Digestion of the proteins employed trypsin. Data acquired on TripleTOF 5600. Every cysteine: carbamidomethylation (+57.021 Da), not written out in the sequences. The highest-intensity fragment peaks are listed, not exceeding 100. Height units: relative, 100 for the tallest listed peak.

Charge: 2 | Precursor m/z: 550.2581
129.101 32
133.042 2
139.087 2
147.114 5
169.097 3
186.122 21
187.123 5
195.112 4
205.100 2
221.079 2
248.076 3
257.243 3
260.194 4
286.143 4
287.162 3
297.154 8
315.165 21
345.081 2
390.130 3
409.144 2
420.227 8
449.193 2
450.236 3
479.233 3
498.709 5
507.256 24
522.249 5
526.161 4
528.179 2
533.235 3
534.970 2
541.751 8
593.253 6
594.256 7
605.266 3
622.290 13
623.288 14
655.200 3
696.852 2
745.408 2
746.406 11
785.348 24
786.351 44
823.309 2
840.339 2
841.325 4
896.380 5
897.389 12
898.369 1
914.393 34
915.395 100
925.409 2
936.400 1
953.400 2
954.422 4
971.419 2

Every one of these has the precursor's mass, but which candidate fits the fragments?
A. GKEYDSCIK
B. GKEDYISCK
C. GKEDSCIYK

Candidate A, GKEYDSCIK.

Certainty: 99%
What each peak is: y1 147.114; y2 260.194; y3 420.227; y4 507.256; y5 622.290; y6 785.348; y7 914.393; b2 186.122; b3 315.165; b5 593.253; b8 953.400; y1-H2O 129.101; y5-NH3 605.266; y7-H2O 896.380; y7-NH3^2 449.193; b2-NH3 169.097; b3-H2O 297.154; b7-NH3 823.309; a8 925.409; precursor-NH3^2 541.751; internal YDSC 526.161; Imm-C(cam) 133.042